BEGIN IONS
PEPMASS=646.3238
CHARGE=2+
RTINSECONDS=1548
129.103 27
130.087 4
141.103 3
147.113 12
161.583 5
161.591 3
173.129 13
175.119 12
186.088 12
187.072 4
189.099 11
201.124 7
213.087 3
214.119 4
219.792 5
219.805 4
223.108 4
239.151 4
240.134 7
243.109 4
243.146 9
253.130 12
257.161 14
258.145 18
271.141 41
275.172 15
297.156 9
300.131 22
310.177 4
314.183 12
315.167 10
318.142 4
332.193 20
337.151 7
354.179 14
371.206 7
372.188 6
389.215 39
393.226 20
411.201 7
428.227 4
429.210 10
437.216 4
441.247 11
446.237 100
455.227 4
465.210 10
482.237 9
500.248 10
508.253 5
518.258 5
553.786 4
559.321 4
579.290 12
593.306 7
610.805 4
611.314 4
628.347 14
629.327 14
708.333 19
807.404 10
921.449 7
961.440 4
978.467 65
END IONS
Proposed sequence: AK[+114.0429]GNVEADAFR (prob. 99%)
Mods: a diglycine remnant of ubiquitin on K2; Calculated monoisotopic mass: 1290.6317 Da; Mass error: +1.1 ppm; Protein: F-box only protein 22 (FBXO22, Q8NEZ5); Organism: Homo sapiens; Stretches of unproven order: A9-F10
Assignments: 175.12 (y1), 393.23 (y3), 508.25 (y4), 579.29 (y5), 708.33 (y6), 807.40 (y7), 921.45 (y8), 978.47 (y9), 610.81 (y10 2+), 314.18 (b2), 371.21 (b3), 961.44 (y9-NH3), 297.16 (b2-NH3), 354.18 (b3-NH3), 271.14 (GNV internal)

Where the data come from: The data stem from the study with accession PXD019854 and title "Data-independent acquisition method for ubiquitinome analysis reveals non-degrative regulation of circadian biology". The sample was obtained from Homo sapiens. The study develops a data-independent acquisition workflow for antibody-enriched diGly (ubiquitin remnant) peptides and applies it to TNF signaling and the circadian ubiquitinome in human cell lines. Sample details: strain: U2OS; material: cells; treatment: MG132 (proteasome inhibitor); dose: 10 µM; time: 4 h; medium: DMEM with 10% fetal bovine serum; extract: diGly (K-ε-GG) antibody enrichment; fraction: pool P1. Enzyme: trypsin. Run on Q Exactive, fragmented with HCD.